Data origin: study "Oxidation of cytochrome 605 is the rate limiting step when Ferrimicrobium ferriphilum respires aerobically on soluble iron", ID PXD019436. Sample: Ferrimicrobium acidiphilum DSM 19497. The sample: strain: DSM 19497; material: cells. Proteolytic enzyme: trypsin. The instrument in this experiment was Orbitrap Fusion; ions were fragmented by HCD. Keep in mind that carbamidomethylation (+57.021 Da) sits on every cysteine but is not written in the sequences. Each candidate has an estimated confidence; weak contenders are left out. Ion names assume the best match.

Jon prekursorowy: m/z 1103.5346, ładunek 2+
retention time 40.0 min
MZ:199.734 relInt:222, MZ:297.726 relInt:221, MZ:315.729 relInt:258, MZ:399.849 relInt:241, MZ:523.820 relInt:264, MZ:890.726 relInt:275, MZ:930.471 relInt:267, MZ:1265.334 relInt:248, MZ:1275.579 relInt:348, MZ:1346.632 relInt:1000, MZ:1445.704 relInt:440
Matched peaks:
y9 930.47
y12 1275.58
y13 1346.63
y14 1445.70
Sequence: VSAFNELVAESEAADQRGEAL [weak]
Measured neutral mass: 2205.055 Da